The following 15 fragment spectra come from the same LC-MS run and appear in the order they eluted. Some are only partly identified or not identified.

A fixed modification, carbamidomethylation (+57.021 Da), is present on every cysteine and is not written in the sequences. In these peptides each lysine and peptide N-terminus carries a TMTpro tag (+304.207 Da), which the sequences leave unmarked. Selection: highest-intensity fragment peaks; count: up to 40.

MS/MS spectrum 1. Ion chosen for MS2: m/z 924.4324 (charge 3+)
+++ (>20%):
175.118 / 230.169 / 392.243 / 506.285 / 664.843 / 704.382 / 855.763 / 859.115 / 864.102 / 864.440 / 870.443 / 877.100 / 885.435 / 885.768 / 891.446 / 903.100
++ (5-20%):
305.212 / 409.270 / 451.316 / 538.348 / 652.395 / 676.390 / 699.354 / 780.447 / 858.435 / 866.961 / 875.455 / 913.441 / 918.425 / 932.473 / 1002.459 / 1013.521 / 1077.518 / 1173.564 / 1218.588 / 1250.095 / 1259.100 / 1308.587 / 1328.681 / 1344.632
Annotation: {"y1": 451.316, "y2": 538.348, "y3": 652.395, "y4": 780.447, "y9": 1328.681, "y9²⁺": 664.843, "b1": 392.243, "b2": 506.285, "b4": 704.382, "b7": 1077.518, "y10-H3PO4²⁺": 699.354, "b10-H3PO4": 1344.632, "a4": 676.390, "p-H3PO4³⁺": 891.446, "p-NH3³⁺": 918.425, "cleaved tag": 305.212}
Peptide: SNPTPM(ox)EPTS(ph)PGEHQQNSK isolated at M+1 (probable, 95%)
Order not fixed by the main ion series: P3-T4, P5-E7, P8-S10, P11-Q15

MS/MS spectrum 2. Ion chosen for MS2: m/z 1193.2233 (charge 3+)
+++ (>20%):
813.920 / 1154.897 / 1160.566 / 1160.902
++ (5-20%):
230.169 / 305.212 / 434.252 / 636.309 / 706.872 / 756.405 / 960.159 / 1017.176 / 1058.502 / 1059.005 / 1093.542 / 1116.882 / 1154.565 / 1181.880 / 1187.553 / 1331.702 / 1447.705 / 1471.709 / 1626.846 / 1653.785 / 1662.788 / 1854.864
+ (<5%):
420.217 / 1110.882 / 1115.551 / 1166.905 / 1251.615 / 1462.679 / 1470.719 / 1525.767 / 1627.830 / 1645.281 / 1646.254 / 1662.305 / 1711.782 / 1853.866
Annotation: {"b1": 434.252, "b3": 636.309, "b7²⁺": 706.872, "b8²⁺": 756.405, "b9": 1626.846, "b9²⁺": 813.920, "b14²⁺": 1058.502, "y15-H3PO4": 1853.866, "p-H3PO4³⁺": 1160.566, "p-NH3³⁺": 1187.553, "cleaved tag": 305.212, "b14²⁺ M+1": 1059.005, "p-H3PO4³⁺ M+1": 1160.902, "y15-H3PO4 M+1": 1854.864}
Peptide: ESDTKNEVN(deam)GTSEDIKSEGDT(ph)QSN (probable, 90%)
Precursor mass error: -8.2 ppm; Order not fixed by the main ion series: S2-D3, T4-E7, G10-D14, I15-N24

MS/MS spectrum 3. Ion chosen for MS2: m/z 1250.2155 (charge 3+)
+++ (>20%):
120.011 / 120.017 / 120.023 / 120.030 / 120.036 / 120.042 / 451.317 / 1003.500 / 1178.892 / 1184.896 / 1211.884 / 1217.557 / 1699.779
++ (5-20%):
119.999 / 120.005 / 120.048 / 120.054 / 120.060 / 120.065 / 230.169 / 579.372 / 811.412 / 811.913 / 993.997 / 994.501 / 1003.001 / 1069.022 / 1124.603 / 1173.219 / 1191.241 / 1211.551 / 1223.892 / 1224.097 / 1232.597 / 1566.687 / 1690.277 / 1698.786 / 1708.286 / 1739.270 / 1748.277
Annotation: {"y1": 451.317, "y2": 579.372, "y7": 1124.603, "y11²⁺": 811.412, "y15-H3PO4²⁺": 993.997, "y11²⁺ M+1": 811.913, "y15-H3PO4²⁺ M+1": 994.501}
Peptide: NTSS(ph)DNSDVEVMPAQS(ph)PREDEESSIQK isolated at M+1 (outside chance, 10%); or NTS(ph)SDNSDVEVMPAQS(ph)PREDEESSIQK isolated at M+1 (outside chance, 5%); or NTS(ph)S(ph)DNSDVEVMPAQSPREDEESSIQK isolated at M+1 (outside chance, 5%); or NTSS(ph)DNS(ph)DVEVMPAQSPREDEESSIQK isolated at M+1 (outside chance, 5%); or anything else (favoured, 75%)
Positional isomers that this scan does not fully resolve.

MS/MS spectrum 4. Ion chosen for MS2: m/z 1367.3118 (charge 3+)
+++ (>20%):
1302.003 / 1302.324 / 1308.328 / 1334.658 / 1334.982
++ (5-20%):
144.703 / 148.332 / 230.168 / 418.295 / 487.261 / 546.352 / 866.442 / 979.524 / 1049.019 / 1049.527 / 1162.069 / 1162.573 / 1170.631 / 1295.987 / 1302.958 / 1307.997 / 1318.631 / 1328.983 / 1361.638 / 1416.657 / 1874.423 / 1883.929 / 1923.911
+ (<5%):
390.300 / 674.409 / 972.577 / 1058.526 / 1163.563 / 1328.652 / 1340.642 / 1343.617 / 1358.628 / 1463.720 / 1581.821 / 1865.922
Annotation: {"y4": 487.261, "y7": 866.442, "y8": 979.524, "b1": 418.295, "b2": 546.352, "b3": 674.409, "b7": 972.577, "y19-H3PO4²⁺": 1049.019, "y21-H3PO4²⁺": 1162.069, "y24-H3PO4²⁺": 1318.631, "y24-H2O²⁺": 1358.628, "b9-H3PO4": 1170.631, "a1": 390.300, "y19-H3PO4²⁺ M+1": 1049.527, "y21-H3PO4²⁺ M+1": 1162.573}
Peptide: LQQGAGLES(ph)PQGQPEPGAAS(ph)PQRQQDLHLESPQR isolated at M+1 (favoured, 75%); or LQQGAGLES(ph)PQGQ(deam)PEPGAAS(ph)PQRQQDLHLESPQR (outside chance, 5%); or anything else (outside chance, 20%)
Either deamidation, or the instrument picked a heavier isotope.

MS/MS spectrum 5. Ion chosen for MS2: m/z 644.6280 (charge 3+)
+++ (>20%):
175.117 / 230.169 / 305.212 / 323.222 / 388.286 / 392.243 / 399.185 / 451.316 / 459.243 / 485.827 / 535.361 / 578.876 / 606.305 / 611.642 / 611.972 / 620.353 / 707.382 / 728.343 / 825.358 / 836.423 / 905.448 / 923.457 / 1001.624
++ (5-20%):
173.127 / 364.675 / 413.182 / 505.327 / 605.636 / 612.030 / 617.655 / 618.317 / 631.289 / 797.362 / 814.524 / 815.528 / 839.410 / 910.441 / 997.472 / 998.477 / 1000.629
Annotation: {"y1": 175.117, "y3": 459.243, "y5": 631.289, "y6": 728.343, "y6²⁺": 364.675, "b1": 392.243, "b2": 505.327, "b3": 620.353, "b4": 707.382, "b5": 836.423, "b6": 923.457, "y7-H3PO4": 797.362, "y7-H3PO4²⁺": 399.185, "y8-H3PO4": 910.441, "y9-H3PO4": 997.472, "b6-H2O": 905.448, "p-H3PO4³⁺": 611.642, "cleaved tag": 305.212, "p-H3PO4³⁺ M+1": 611.972, "y9-H3PO4 M+1": 998.477}
Peptide: SLDSESIS(ph)PGDFHR isolated at M+1 (secure, 99%)
Order not fixed by the main ion series: I7-S8, G10-D11, F12-H13

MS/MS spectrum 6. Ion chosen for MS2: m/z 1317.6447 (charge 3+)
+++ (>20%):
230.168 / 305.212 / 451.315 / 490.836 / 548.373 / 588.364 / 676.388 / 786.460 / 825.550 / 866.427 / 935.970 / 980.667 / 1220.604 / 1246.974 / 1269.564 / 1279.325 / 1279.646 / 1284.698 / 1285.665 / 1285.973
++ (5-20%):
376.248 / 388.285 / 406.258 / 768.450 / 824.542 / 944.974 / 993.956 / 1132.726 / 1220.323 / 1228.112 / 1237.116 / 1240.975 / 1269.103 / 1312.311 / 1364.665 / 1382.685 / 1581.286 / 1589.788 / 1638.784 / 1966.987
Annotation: {"y1": 451.315, "y2": 548.373, "y3": 980.667, "y3²⁺": 490.836, "b1": 376.248, "b4": 676.388, "cleaved tag": 305.212}
Peptide: ATAQPPT(ph)ETGESSQAEEN(deam)IEAVDETKPK (outside chance, 10%); or ATAQPPTETGESSQAEENIEAVDET(ph)KPK isolated at M+1 (outside chance, 10%); or ATAQPPT(ph)ETGESSQAEENIEAVDETKPK isolated at M+1 (outside chance, 10%); or ATAQPPTETGES(ph)SQAEENIEAVDETKPK isolated at M+1 (outside chance, 10%); or anything else (uncertain, 60%)

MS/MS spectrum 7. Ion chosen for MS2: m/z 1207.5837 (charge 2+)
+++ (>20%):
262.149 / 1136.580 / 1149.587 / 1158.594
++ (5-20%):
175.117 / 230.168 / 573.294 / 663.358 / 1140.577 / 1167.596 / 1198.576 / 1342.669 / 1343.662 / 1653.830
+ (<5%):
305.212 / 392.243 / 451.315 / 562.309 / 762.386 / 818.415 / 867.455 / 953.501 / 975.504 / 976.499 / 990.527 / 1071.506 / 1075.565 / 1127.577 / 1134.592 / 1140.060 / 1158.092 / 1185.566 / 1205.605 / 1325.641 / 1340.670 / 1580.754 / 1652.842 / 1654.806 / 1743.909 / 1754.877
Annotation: {"y1": 175.117, "y2": 262.149, "y5": 573.294, "y9": 975.504, "y11": 1205.605, "y12": 1342.669, "y15": 1652.842, "b1": 392.243, "b7": 1071.506, "y12-NH3": 1325.641, "y15-NH3²⁺": 818.415, "b3-H2O": 562.309, "b4-H3PO4": 663.358, "b10-H3PO4": 1340.670, "p-H3PO4²⁺": 1158.092, "p-NH3²⁺": 1198.576, "cleaved tag": 305.212, "y9 M+1": 976.499, "p-H3PO4²⁺ M+1": 1158.594, "y12 M+1": 1343.662}
Peptide: STST(ph)PNVHMVSTTLPVDSR isolated at M+1 (uncertain, 40%); or STS(ph)TPNVHMVSTTLPVDSR isolated at M+1 (outside chance, 35%); or ST(ph)STPNVHMVSTTLPVDSR isolated at M+1 (outside chance, 10%); or anything else (outside chance, 15%)
Positional isomers that this scan does not fully resolve.

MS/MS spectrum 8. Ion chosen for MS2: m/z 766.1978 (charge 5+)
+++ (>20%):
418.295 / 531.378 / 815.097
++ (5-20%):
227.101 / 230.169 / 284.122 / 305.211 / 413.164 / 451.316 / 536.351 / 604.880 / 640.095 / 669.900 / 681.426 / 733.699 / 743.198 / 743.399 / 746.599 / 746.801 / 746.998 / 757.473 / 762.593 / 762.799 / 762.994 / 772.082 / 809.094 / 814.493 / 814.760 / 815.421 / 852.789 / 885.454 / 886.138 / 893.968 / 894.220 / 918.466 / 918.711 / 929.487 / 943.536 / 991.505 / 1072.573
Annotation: {"y1": 451.316, "y4²⁺": 536.351, "y5²⁺": 604.880, "b1": 418.295, "b2": 531.378, "b4": 757.473, "b5": 814.493, "b6": 943.536, "b7": 1072.573, "p-NH3⁵⁺": 762.593, "int PEG": 284.122, "int PEGE": 413.164, "cleaved tag": 305.211, "p-NH3⁵⁺ M+1": 762.799, "p-NH3⁵⁺ M+2": 762.994}
Peptide: LLPEGEETLES(ph)DDEKDEHTSKK isolated at M+1 (uncertain, 55%); or LLPEGEET(ph)LESDDEKDEHTSKK isolated at M+1 (outside chance, 30%); or anything else (outside chance, 15%)
Positional isomers that this scan does not fully resolve.

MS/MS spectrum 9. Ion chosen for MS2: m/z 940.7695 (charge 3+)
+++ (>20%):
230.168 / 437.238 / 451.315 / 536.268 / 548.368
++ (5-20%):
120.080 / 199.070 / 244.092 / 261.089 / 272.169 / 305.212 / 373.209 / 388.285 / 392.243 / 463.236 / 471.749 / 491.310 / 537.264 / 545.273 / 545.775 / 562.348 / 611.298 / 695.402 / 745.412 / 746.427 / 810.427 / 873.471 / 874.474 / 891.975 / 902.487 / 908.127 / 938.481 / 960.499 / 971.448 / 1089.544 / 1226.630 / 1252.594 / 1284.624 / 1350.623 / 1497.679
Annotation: {"y1": 451.315, "y2": 548.368, "y3": 695.402, "y4": 810.427, "y5": 938.481, "b1": 392.243, "b2": 491.310, "b3": 562.348, "b6": 971.448, "y4-CH4SO": 746.427, "b5-H3PO4": 745.412, "b6-H3PO4": 873.471, "b7-H3PO4": 960.499, "b8-H3PO4": 1089.544, "int QD": 244.092, "int EM": 261.089, "Imm-F": 120.080, "cleaved tag": 305.212, "b6-H3PO4 M+1": 874.474}
Peptide: SVAS(ph)NQSEMEFSSLQDM(ox)PK isolated at M+1 (secure, 99%)
Order not fixed by the main ion series: S4-Q6, S7-L14

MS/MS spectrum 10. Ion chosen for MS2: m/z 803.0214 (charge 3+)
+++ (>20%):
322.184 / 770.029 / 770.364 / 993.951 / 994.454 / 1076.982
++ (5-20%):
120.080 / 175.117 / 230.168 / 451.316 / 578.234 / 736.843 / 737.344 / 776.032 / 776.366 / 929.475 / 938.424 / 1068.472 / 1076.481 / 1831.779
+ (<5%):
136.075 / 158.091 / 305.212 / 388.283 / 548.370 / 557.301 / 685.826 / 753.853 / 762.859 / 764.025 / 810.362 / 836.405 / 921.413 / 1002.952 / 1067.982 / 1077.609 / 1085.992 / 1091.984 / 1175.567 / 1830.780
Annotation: {"y1": 175.117, "y2": 322.184, "y7": 938.424, "y11²⁺": 736.843, "y1-NH3": 158.091, "y7-NH3": 921.413, "b5-H3PO4": 836.405, "b9-H3PO4²⁺": 685.826, "b14-H3PO4²⁺": 993.951, "p-H3PO4³⁺": 770.029, "Imm-F": 120.080, "Imm-Y": 136.075, "cleaved tag": 305.212, "y11²⁺ M+1": 737.344, "p-H3PO4³⁺ M+1": 770.364, "b14-H3PO4²⁺ M+1": 994.454}
Peptide: EGS(ph)FESRYQQPFEDFR isolated at M+1 (favoured, 75%); or anything else (outside chance, 25%)

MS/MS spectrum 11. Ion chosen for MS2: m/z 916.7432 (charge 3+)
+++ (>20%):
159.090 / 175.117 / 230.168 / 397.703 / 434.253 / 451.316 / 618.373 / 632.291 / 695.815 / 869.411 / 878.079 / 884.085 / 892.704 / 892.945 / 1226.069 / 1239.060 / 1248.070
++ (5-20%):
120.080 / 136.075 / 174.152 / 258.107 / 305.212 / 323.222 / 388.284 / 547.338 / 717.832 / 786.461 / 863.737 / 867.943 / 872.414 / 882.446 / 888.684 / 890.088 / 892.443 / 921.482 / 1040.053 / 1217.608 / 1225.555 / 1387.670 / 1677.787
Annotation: {"y1": 175.117, "y5²⁺": 397.703, "y9²⁺": 632.291, "b1": 434.253, "b2": 547.338, "b3": 618.373, "b5": 786.461, "Imm-Y": 136.075, "Imm-W": 159.090, "cleaved tag": 305.212}
Peptide: ELAPAWEDTS(ph)PEQDNRYWR isolated at M+1 (favoured, 80%); or ELAPAWEDT(ph)SPEQDNRYWR isolated at M+1 (outside chance, 10%)
Positional isomers that this scan does not fully resolve.

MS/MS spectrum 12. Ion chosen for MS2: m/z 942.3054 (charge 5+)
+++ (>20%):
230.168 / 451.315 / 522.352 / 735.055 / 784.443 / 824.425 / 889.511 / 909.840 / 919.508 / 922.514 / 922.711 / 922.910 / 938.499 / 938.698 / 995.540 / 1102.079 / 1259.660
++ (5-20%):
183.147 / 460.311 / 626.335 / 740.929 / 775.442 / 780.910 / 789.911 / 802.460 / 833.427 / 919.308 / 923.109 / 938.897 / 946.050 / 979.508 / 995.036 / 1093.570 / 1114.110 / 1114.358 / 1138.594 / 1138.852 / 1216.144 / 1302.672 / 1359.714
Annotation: {"y1": 451.315, "y2": 522.352, "y6": 979.508, "y14²⁺": 1102.079, "y14³⁺": 735.055, "y18²⁺": 1302.672, "b9²⁺": 789.911, "b10²⁺": 833.427, "b12²⁺": 938.499, "b13²⁺": 995.036, "y14-NH3²⁺": 1093.570, "b3-H3PO4²⁺": 460.311, "b9-H3PO4²⁺": 740.929, "b9-H2O²⁺": 780.910, "b10-H3PO4²⁺": 784.443, "b10-H2O²⁺": 824.425, "b12-H3PO4²⁺": 889.511, "b13-H3PO4²⁺": 946.050, "b13²⁺ M+1": 995.540}
Peptide: KLS(ph)NSSSSVSPLILSSNLPVNNKTEHNNNDAK isolated at M+2 (uncertain, 60%); or KLSNSSS(ph)SVSPLILSSNLPVNNKTEHNNNDAK isolated at M+2 (outside chance, 5%); or KLSNSS(ph)SSVSPLILSSNLPVNNKTEHNNNDAK isolated at M+2 (outside chance, 5%); or KLSNS(ph)SSSVSPLILSSNLPVNNKTEHNNNDAK isolated at M+2 (outside chance, 5%); or anything else (outside chance, 25%)
Positional isomers that this scan does not fully resolve.

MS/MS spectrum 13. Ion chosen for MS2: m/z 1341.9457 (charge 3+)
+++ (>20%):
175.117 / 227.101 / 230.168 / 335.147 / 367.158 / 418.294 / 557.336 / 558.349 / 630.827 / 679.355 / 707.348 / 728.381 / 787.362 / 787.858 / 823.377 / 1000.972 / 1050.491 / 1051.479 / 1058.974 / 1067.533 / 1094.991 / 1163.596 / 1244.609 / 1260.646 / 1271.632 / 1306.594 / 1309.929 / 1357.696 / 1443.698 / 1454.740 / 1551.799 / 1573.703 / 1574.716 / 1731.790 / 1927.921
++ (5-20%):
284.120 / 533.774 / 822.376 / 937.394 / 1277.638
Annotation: {"y1": 175.117, "y2": 335.147, "y6": 707.348, "y7": 822.376, "y8": 937.394, "y9": 1050.491, "y16": 1573.703, "y16²⁺": 787.362, "y18": 1731.790, "b1": 418.294, "b3-H3PO4": 558.349, "int PEG": 284.120, "y16²⁺ M+1": 787.858, "y7 M+1": 823.377, "y16 M+1": 1574.716}
Peptide: LAS(ph)PSGSTSSGLEVVAPEGT(ph)SAPGGGPGTLDDSATICR isolated at M+1 (outside chance, 15%); or LAS(ph)PSGSTSS(ph)GLEVVAPEGTSAPGGGPGTLDDSATICR isolated at M+1 (outside chance, 15%); or LAS(ph)PSGSTS(ph)SGLEVVAPEGTSAPGGGPGTLDDSATICR isolated at M+1 (outside chance, 15%); or LAS(ph)PSGS(ph)TSSGLEVVAPEGTSAPGGGPGTLDDSATICR isolated at M+1 (outside chance, 15%); or anything else (uncertain, 40%)
Positional isomers that this scan does not fully resolve.

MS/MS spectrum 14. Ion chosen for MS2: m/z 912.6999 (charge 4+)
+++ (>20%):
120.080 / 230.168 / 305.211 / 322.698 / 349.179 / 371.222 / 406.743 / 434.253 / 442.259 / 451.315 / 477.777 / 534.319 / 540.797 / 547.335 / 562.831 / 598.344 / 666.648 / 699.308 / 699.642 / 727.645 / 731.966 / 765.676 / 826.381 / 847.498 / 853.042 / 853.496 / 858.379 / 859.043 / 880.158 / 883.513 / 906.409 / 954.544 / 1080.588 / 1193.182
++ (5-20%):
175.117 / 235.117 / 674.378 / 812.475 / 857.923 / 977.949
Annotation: {"y1": 175.117, "y3": 349.179, "y7": 1080.588, "y7²⁺": 540.797, "b1": 434.253, "b2": 547.335, "b5": 812.475, "b6": 883.513, "b7": 954.544, "y14-H3PO4²⁺": 906.409, "cleaved tag": 305.211}
Peptide: ELPPAAAIGATSLVAAPHS(ph)SSSS(ph)PSKDSSR isolated at M+1 (outside chance, 15%); or ELPPAAAIGATSLVAAPHSS(ph)SSS(ph)PSKDSSR isolated at M+1 (outside chance, 15%); or ELPPAAAIGATSLVAAPHSSSS(ph)S(ph)PSKDSSR isolated at M+1 (outside chance, 10%); or ELPPAAAIGATSLVAAPHSSS(ph)SS(ph)PSKDSSR isolated at M+1 (outside chance, 10%); or anything else (uncertain, 50%)
Positional isomers that this scan does not fully resolve.

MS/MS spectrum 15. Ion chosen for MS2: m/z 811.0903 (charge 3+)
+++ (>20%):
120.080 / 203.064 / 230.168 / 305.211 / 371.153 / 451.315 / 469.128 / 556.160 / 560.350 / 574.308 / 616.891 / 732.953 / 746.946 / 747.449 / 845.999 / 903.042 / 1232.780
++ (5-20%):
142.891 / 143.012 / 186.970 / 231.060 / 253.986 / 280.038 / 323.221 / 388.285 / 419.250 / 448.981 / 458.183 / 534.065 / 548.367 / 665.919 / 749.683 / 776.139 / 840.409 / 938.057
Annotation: {"y4": 469.128, "y5": 556.160, "b3": 574.308, "b5²⁺": 560.350, "b6": 1232.780, "b6²⁺": 616.891, "b8²⁺": 746.946, "b10²⁺": 845.999, "b12²⁺": 938.057, "y2-H3PO4": 203.064, "y4-H3PO4": 371.153, "y5-H3PO4": 458.183, "y9-H3PO4": 840.409, "cleaved tag": 305.211, "b8²⁺ M+1": 747.449}
Peptide: GPDKLLPYPTLASPAS(ph)D isolated at M+1 (secure, 98%)
Order not fixed by the main ion series: G1-D3, K4-L5, P7-Y8, P9-T10, L11-A12, P14-D17

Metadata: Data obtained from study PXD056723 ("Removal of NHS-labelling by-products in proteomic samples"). Species listed for the study: Homo sapiens and Bos taurus. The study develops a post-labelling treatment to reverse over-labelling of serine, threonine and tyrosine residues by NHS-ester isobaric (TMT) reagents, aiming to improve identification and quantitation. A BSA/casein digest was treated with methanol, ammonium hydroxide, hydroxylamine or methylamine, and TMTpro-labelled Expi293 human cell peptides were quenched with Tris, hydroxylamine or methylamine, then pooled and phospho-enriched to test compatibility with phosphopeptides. For digestion, trypsin was used. MS instrument: Orbitrap Ascend | fragmentation: HCD.